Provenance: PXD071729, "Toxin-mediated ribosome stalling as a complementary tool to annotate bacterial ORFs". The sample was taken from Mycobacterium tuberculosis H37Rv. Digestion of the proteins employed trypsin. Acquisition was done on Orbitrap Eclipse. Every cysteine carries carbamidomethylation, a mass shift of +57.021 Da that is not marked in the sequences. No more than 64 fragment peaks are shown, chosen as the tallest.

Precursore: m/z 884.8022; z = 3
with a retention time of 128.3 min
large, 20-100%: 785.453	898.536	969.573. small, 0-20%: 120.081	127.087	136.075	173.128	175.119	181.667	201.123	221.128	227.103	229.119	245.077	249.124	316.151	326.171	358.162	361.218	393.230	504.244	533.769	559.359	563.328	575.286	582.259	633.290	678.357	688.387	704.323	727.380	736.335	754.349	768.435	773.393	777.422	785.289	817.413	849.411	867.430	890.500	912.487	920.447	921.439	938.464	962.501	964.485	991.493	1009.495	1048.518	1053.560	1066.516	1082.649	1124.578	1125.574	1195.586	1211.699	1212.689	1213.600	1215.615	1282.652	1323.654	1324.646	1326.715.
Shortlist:
#1 TFFGETALAAGFIDEIALPEVVVSR [99%]
Mods: none
Elemental formula: C123H190N28O37
Calculated monoisotopic mass: 2651.3847 Da
Explained intensity: 76%
Cleavages seen: 18 of 24
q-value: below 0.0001
Peak assignments: {"y7": 785.453, "y9": 969.573, "y8": 898.536, "y7 2+": 393.230, "imm. F": 120.081, "y12": 1326.715, "a2": 221.128, "y10": 1082.649, "y5": 559.359, "int IDE": 358.162, "b9-H2O": 920.447, "b8-H2O": 849.411, "b11": 1066.516, "b7-H2O": 736.335, "int DE": 245.077, "b8": 867.430, "int PE": 227.103, "y1": 175.119, "int PEV": 326.171, "y6": 688.387, "int ID-CO": 201.123, "b9": 938.464, "b7": 754.349, "b12": 1213.600, "int ID": 229.119, "b10": 1009.495, "b10-H2O": 991.493, "b2": 249.124, "b11-H2O": 1048.518, "y7-NH3": 768.435, "b12-H2O": 1195.586, "b5": 582.259, "y11": 1211.699, "y3": 361.218}